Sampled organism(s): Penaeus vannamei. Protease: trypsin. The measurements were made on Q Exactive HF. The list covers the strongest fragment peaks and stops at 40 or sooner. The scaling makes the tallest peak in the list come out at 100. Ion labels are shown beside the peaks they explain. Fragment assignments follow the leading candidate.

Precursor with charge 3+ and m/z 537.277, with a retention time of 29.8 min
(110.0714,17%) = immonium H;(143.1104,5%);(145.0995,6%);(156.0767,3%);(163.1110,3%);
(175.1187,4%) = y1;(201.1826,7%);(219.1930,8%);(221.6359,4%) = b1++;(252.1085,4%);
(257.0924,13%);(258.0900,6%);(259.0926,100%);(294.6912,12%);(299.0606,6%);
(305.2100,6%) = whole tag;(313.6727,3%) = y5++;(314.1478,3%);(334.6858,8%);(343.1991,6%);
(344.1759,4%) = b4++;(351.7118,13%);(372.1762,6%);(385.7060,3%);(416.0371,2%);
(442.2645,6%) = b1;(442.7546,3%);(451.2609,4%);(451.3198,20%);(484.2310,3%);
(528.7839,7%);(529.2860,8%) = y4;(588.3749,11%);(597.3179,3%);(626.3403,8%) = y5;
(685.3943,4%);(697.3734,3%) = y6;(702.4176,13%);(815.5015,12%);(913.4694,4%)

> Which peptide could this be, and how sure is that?
[+304.2054]-HMGGPEAPPAWR
P(correct): 99%

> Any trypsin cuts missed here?
No missed sites.

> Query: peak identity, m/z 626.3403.
For m/z 626.3403, the assignment is y5: the last 5 residues (PPAWR), charge 1+.

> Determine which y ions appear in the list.
y1, y4, y5 and y6.

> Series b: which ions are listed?
b1 and b4.